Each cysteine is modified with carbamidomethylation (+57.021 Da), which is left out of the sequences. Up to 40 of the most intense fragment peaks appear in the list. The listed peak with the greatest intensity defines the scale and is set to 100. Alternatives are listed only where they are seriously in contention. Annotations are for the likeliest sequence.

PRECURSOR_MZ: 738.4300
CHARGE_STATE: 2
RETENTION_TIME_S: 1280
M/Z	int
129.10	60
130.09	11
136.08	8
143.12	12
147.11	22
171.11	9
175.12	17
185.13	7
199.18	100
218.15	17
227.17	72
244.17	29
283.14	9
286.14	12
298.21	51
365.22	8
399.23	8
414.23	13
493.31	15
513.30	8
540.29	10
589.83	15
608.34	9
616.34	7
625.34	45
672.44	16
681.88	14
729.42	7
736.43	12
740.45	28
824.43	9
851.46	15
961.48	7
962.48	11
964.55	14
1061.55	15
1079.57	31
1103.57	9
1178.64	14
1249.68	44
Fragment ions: y1 at 147.11, y2 at 218.15, y3 at 365.22, y4 at 493.31, y5 at 608.34, y6 at 736.43, y7 at 851.46, y8 at 964.55, y9 at 1079.57, y9^2 at 540.29, y10 at 1178.64, y10^2 at 589.83, y11 at 1249.68, y11^2 at 625.34, y12^2 at 681.88, b2 at 227.17, b3 at 298.21, y1-H2O at 129.10, y1-NH3 at 130.09, y9-H2O at 1061.55, y11-H2O^2 at 616.34, a2 at 199.18, precursor-H2O^2 at 729.42, AV-CO internal at 143.12, AV internal at 171.11, IA internal at 185.13, AVD internal at 286.14, IAVD internal at 399.23
Best candidate: IIAVDIN(deam)KDKFAK (99%)
Formula: C68H114N16O20
Precursor error: +4.0 ppm
Measured neutral mass: 1474.845 Da
Residues the ladder does not order: none

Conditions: Species sampled: Homo sapiens. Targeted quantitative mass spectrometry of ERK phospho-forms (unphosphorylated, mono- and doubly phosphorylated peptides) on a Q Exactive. Enzyme used for proteolysis: trypsin. Fragmentation | HCD.